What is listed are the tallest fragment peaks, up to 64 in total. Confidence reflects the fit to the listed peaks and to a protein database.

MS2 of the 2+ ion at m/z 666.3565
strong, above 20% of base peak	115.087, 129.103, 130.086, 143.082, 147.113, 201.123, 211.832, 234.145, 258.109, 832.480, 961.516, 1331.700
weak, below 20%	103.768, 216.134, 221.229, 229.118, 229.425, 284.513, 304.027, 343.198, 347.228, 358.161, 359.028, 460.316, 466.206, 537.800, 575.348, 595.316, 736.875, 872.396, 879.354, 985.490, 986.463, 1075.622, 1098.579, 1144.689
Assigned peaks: y1 +K at 147.11; y2 +S at 234.15; y3 +L at 347.23; y4 +L at 460.32; y5 +D at 575.35; y7 +KE at 832.48; y8 +E at 961.52; y9++ +L at 537.80; y10++ +D at 595.32; b2 +AA at 143.08; b3 +D at 258.11; b8 at 872.40; b9 +L at 985.49; b10 +L at 1098.58; y1-H2O at 129.10; y1-NH3 at 130.09; y2-H2O at 216.13; a2 at 115.09; p at 1331.70; int. LS at 201.12; int. DL at 229.12; int. DLE at 358.16
What it could be:
- AADLEKEDLLSK (confidence 99%)
Molecular formula: C57H98N14O22; Calculated mass: 1330.6980 Da; Error: +0.3 ppm; Cleavages seen: 9 of 11; Species: Bacillus subtilis; Order taken from the database: K6-E7

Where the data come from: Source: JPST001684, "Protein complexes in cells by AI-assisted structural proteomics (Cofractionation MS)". Sample source (organism): Bacillus subtilis subsp. subtilis str. 168. Sample details: strain: 168. The protein sample was treated with trypsin for digestion. Tandem mass spectra were obtained on Q Exactive.